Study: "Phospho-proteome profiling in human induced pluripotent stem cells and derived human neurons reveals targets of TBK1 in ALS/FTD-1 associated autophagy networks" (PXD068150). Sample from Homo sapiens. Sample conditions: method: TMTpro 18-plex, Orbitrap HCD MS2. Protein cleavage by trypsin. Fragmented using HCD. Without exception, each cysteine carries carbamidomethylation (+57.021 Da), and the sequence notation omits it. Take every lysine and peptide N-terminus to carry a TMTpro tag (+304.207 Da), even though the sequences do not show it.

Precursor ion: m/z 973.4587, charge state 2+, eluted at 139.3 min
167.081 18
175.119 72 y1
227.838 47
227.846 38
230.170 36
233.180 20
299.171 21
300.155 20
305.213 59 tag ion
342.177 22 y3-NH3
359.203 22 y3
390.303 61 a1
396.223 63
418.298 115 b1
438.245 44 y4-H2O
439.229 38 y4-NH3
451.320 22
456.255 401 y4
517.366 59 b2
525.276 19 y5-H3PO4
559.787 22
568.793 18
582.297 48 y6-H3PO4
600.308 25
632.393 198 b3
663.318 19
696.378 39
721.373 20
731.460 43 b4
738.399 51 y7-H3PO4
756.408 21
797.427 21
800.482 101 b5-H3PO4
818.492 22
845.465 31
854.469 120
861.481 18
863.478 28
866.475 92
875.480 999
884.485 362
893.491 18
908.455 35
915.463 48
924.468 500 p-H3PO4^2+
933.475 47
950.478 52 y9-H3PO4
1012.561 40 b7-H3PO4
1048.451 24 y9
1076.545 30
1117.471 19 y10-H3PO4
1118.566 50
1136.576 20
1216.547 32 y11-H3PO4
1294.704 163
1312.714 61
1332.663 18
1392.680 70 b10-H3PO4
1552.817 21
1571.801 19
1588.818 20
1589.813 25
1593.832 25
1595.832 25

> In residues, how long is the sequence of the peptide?
14 amino acid residues.

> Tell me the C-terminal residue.
Residue: arginine (R).

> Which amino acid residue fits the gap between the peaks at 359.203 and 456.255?
It works out to 97.052, which fits proline (P) (residue mass 97.053).

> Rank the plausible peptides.
LVDVS[Phospho]PDRGS[Phospho]PPSR
Est. probability: 99%

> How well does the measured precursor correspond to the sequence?
The calculated m/z is 973.4589, so the error is -0.2 ppm.

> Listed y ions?
y1, y3, y4 and y9.

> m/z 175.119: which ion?
The m/z 175.119 peak is y1, meaning the last residue (R), charge 1+.

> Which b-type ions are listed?
b1, b2, b3 and b4.